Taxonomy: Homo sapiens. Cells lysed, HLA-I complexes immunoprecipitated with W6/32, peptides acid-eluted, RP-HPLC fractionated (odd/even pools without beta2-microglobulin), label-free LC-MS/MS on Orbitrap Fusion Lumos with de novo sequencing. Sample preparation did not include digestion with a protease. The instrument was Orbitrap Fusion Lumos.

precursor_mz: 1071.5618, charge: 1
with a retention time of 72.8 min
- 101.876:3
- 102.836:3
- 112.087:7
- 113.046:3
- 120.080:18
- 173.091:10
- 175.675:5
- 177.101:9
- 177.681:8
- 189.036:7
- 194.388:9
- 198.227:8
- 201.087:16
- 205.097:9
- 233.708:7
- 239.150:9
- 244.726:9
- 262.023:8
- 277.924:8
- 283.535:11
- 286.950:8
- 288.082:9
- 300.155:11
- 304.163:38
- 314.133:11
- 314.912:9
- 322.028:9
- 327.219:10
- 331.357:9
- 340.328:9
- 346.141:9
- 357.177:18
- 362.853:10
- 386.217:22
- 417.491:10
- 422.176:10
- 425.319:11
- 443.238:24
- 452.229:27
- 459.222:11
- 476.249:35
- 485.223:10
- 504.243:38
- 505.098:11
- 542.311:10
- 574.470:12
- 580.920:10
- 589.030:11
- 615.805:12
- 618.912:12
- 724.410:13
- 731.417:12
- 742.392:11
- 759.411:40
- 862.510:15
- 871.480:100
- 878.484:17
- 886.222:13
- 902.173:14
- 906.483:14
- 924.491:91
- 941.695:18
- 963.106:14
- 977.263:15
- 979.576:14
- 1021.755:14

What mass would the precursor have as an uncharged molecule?
Applying (m/z − 1.00728) × 1 yields 1070.555 Da.

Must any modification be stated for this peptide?
No, there is none to report.

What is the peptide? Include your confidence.
AEVGFVRFF (prob. 0.99)

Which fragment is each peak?
112.087 → immonium R-NH3
120.080 → immonium F
173.091 → a2
201.087 → b2
300.155 → b3
304.163 → internal VGF
357.177 → b4
476.249 → a5
504.243 → b5
731.417 → a7
742.392 → b7-NH3
759.411 → b7
871.480 → y7
878.484 → a8
906.483 → b8

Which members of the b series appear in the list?
b2, b3, b4, b5, b7 and b8.